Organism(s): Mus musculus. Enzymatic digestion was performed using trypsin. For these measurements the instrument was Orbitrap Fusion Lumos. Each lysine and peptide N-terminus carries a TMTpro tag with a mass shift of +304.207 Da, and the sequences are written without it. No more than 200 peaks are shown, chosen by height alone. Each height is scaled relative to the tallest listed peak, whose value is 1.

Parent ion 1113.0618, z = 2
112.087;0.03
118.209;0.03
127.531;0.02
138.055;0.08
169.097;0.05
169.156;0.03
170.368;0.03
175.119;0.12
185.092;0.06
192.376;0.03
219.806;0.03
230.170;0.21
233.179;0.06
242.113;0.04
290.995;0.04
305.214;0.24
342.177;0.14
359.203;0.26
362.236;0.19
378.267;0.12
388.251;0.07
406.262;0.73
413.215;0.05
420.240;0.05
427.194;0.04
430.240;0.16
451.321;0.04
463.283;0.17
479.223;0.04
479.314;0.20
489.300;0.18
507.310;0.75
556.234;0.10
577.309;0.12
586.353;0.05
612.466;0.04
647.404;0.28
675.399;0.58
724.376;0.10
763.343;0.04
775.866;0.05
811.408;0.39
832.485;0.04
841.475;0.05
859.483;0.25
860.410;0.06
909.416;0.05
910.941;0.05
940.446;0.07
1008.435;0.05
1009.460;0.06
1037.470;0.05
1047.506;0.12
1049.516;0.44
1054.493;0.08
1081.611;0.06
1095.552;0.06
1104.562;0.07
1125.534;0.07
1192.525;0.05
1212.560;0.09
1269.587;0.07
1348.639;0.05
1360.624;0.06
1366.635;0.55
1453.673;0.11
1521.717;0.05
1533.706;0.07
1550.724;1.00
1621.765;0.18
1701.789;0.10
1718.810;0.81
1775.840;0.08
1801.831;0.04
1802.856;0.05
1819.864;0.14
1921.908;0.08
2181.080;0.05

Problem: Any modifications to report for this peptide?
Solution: No modification to report.

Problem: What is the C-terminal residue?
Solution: Arginine [R].

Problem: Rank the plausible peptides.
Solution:
1. TTPAPSPGSANESFFAPSR | very high, 99%

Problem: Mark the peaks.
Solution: 112.087 = Imm-R-NH3 | 169.097 = int PA | 175.119 = y1 | 185.092 = int PS | 242.113 = int SPG | 305.214 = tag ion | 342.177 = y3-NH3 | 359.203 = y3 | 378.267 = a1 | 406.262 = b1 | 413.215 = y4-NH3 | 427.194 = int PGSAN | 430.240 = y4 | 479.314 = a2 | 489.300 = b2-H2O | 507.310 = b2 | 556.234 = int PGSANE | 577.309 = y5 | 586.353 = b3-H2O | 647.404 = a4 | 675.399 = b4 | 724.376 = y6 | 775.866 = y15++ | 811.408 = y7 | 841.475 = b6-H2O | 859.483 = b6 | 940.446 = y8 | 1037.470 = y9-NH3 | 1054.493 = y9 | 1125.534 = y10 | 1212.560 = y11 | 1269.587 = y12 | 1348.639 = y13-H2O | 1366.635 = y13 | 1453.673 = y14 | 1533.706 = y15-NH3 | 1550.724 = y15 | 1621.765 = y16 | 1701.789 = y17-NH3 | 1718.810 = y17 | 1819.864 = y18

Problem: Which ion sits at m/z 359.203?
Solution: The signal at m/z 359.203 corresponds to y3, namely the last 3 residues (PSR), charge 1+.

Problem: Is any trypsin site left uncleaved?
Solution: The peptide contains none.

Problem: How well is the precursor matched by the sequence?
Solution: By calculation the m/z is 1113.0615, which means an error of +0.2 ppm.

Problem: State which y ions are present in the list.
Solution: y1, y3, y4, y5, y6, y7, y8, y9, y10, y11, y12, y13, y14, y15, y16, y17 and y18.